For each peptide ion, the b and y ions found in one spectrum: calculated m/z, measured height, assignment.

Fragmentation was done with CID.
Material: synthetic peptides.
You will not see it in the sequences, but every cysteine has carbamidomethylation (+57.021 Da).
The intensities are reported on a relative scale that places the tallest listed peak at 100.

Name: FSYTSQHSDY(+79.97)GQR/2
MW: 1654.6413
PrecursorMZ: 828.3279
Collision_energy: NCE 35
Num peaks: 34
303.178 1 y2
360.199 11 y3
398.171 4 b3
403.147 3 y6++
426.188 2 b7++
469.704 1 b8++
471.677 8 y7++
499.219 11 b4
527.217 2 b9++
535.706 6 y8++
579.222 19 y9++
586.251 2 b5
603.229 63 y4
629.746 26 y10++
648.732 3 b10++
677.243 3 b11++
711.278 38 y11++
714.309 7 b6
718.256 19 y5
741.272 4 b12++
754.794 29 y12++
805.288 100 y6
851.368 22 b7
938.400 6 b8
942.347 55 y7
1053.427 68 b9
1070.405 8 y8
1157.437 28 y9
1258.485 5 y10
1296.457 6 b10
1353.478 2 b11
1421.548 4 y11
1481.537 2 b12
1508.580 5 y12

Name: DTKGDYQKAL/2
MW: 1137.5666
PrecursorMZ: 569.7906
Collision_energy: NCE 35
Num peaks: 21
203.139 8 y2
217.082 2 b2
331.234 9 y3
340.648 2 b6++
345.177 2 b3
369.195 1 y6++
402.198 7 b4
404.677 2 b7++
459.293 4 y4
461.753 30 y8++
468.725 9 b8++
504.243 84 b9++
512.277 100 y9++
517.225 20 b5
622.356 22 y5
680.289 8 b6
737.383 4 y6
794.404 39 y7
808.347 26 b7
922.499 5 y8
936.442 31 b8

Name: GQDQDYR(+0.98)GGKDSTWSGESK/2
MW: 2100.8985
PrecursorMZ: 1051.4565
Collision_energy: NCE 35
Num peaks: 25
420.209 2 y4
507.241 5 y5
544.200 9 b5
693.320 6 y6
707.263 15 b6
779.860 2 y14++
794.368 3 y7
864.348 1 b7
881.400 20 y8
901.403 11 y16++
934.888 3 b17++
958.917 5 y17++
978.391 3 b9
996.427 11 y9
1106.486 2 b10
1124.522 3 y10
1181.543 7 y11
1221.513 6 b11
1238.565 100 y12
1308.545 1 b12
1395.650 3 y13
1409.593 2 b13
1558.713 6 y14
1595.672 5 b14
1868.768 1 b17

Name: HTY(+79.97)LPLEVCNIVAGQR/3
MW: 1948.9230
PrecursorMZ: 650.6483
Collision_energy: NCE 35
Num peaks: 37
216.122 2 y4++
303.178 5 y2
322.198 1 y6++
346.644 3 b5++
360.199 47 y3
379.219 2 y7++
403.186 5 b6++
431.236 47 y4
459.235 11 y8++
467.707 12 b7++
482.144 2 b3
508.769 21 y9++
517.241 19 b8++
530.305 70 y5
573.290 15 y10++
595.228 14 b4
597.257 9 b9++
629.832 11 y11++
643.389 8 y6
654.278 1 b10++
678.359 3 y12++
692.280 3 b5
710.820 100 b11++
757.432 13 y7
760.354 73 b12++
795.873 85 b13++
805.364 20 b6
824.384 11 b14++
856.416 1 y14++
888.413 30 b15++
917.462 14 y8
934.407 21 b7
1016.531 3 y9
1033.475 11 b8
1145.573 4 y10
1193.506 2 b9
1307.549 2 b10

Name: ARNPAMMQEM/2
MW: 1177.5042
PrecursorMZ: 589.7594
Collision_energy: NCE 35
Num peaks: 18
228.146 4 b2
279.101 11 y2
342.188 13 b3
386.683 4 b7++
407.159 15 y3
439.241 1 b4
450.713 22 b8++
510.278 36 b5
515.234 100 b9++
538.200 37 y4
554.241 6 y9++
641.319 50 b6
669.240 25 y5
772.359 37 b7
837.330 14 y7
900.418 36 b8
951.373 8 y8
1029.460 9 b9

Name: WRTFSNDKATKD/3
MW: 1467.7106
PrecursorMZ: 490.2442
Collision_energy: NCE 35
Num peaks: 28
262.140 18 y2
281.663 32 y5++
296.156 4 b4++
339.672 14 b5++
343.188 20 b2
363.187 20 y3
396.693 14 b6++
434.225 100 y4
439.714 4 y8++
444.235 9 b3
454.206 18 b7++
513.249 5 y9++
518.254 9 b8++
553.773 27 b9++
562.320 25 y5
563.772 14 y10++
591.304 30 b4
604.296 64 b10++
641.823 9 y11++
668.344 88 b11++
677.346 23 y6
678.336 34 b5
791.389 5 y7
792.379 18 b6
878.421 2 y8
907.406 41 b7
1035.501 4 b8
1106.538 5 b9

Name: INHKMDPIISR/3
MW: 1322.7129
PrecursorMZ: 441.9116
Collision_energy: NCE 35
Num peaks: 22
175.119 2 y1
183.100 5 b3++
228.134 4 b2
262.151 4 y2
293.190 40 y5++
312.668 1 b5++
350.703 2 y6++
365.193 1 b3
370.181 100 b6++
375.235 25 y3
416.223 24 y7++
418.708 5 b7++
475.250 14 b8++
480.271 4 y8++
488.319 5 y4
493.288 1 b4
531.792 3 b9++
548.800 32 y9++
585.372 86 y5
605.822 11 y10++
624.329 2 b5
739.356 13 b6

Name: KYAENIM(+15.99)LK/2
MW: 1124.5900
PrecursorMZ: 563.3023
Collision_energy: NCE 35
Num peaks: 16
260.197 5 y2
292.166 9 b2
363.203 2 b3
407.232 5 y3
433.707 2 b7++
490.250 2 b8++
492.245 6 b4
499.255 7 y8++
520.316 4 y4
634.359 16 y5
719.372 4 b6
763.402 16 y6
834.439 76 y7
866.408 10 b7
979.492 14 b8
997.502 100 y8

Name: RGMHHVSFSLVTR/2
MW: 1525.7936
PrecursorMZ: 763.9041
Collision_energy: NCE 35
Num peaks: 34
276.167 14 y2
345.170 14 b3
359.682 24 b6++
375.235 10 y3
403.198 24 b7++
405.229 5 y7++
454.764 24 y8++
476.732 19 b8++
482.229 48 b4
488.319 19 y4
520.248 57 b9++
523.293 29 y9++
575.351 29 y5
576.790 29 b10++
591.823 29 y10++
619.288 38 b5
626.324 24 b11++
657.343 33 y11++
676.848 19 b12++
685.854 48 y12++
718.357 95 b6
722.420 38 y6
805.389 10 b7
809.452 100 y7
908.520 90 y8
952.457 24 b8
1039.489 14 b9
1045.579 100 y9
1152.573 24 b10
1182.638 33 y10
1251.641 33 b11
1313.678 57 y11
1352.689 29 b12
1370.700 81 y12

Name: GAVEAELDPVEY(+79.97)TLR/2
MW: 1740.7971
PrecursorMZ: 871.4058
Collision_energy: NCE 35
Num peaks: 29
357.177 4 b4
389.251 4 y3
428.214 7 b5
479.226 3 y7++
536.739 3 y8++
557.257 14 b6
593.281 1 y9++
632.280 9 y4
657.802 3 y10++
670.341 42 b7
693.321 4 y11++
757.842 27 y12++
761.323 11 y5
785.368 43 b8
807.377 14 y13++
842.895 29 y14++
860.391 13 y6
882.420 3 b9
957.444 82 y7
981.489 9 b10
1072.471 100 y8
1110.531 11 b11
1185.555 31 y9
1314.598 12 y10
1353.561 6 b12
1385.635 9 y11
1454.609 3 b13
1514.677 1 y12
1567.693 3 b14